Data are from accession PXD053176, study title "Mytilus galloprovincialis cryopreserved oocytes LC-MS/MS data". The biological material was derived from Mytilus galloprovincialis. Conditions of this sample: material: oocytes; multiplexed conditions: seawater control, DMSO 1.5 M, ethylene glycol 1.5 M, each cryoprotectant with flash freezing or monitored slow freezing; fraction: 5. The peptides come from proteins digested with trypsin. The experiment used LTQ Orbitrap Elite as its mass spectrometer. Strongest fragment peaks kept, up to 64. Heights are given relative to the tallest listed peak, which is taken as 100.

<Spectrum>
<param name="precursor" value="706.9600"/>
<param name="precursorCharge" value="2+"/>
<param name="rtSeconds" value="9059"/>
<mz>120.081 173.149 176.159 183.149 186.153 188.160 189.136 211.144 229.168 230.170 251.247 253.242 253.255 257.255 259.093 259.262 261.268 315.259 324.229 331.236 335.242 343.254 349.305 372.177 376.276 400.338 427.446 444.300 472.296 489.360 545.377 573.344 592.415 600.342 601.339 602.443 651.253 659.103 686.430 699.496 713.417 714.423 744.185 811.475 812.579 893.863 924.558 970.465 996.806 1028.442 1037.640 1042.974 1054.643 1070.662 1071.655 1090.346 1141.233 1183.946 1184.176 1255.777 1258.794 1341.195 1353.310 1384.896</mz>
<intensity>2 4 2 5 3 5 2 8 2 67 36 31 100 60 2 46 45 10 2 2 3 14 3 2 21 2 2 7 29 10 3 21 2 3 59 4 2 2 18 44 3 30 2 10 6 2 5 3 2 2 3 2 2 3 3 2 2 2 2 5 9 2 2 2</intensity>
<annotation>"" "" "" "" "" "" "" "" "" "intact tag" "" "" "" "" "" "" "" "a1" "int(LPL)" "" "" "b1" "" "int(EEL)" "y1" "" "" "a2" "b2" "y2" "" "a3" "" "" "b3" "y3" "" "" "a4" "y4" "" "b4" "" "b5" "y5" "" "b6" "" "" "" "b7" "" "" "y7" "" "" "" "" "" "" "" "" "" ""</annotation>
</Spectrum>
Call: (tmt)-LEELPLLK(tmt), 99%
Monoisotopic mass: 1411.9056 Da
Error: -0.1 ppm
Share of listed intensity explained: 46%
Bond coverage: 7 of 7
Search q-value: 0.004
Protein match: Eukaryotic translation initiation factor 3 subunit A (MGAL_10B047468, A0A8B6EYI6)
Protein positions: 700-707
Organism: Mytilus galloprovincialis
Order not shown by the fragments: none